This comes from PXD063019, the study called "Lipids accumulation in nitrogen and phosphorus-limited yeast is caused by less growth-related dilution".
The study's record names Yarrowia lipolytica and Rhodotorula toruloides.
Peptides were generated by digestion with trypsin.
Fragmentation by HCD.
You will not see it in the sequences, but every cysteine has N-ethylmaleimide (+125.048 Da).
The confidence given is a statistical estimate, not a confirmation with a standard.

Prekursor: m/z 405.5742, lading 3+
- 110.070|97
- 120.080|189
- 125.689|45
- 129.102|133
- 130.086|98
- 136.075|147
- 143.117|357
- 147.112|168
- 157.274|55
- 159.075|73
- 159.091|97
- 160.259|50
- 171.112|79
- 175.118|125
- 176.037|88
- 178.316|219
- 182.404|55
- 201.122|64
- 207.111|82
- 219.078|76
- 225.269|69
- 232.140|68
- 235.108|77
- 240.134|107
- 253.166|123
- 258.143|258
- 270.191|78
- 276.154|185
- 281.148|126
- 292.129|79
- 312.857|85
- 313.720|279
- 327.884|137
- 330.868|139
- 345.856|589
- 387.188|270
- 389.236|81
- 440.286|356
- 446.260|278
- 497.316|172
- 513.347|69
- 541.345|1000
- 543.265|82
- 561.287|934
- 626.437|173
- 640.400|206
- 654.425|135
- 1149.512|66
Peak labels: y1 +K 147.112, y2 +E 276.154, y3 +L 389.236, y4 +G 446.260, y5 +D 561.287, y5 2+ 281.148, b2 +LR 270.191, b5 +LTG 541.345, b6 +L 654.425, y1-H2O 129.102, y1-NH3 130.086, y2-H2O 258.143, b2-NH3 253.166, a5 513.347, a6 626.437, GL-CO internal 143.117, TG internal 159.075, GL internal 171.112, TGLD internal 387.188
Sequences that fit: {"LRLTGLDGLEK": "99%"}
Mods: none; Intensity explained: 54%; Cleavages seen: 7 of 10; Precursor neutral mass: 1213.701 Da; Residues the ladder does not order: L1-R2, L3-G5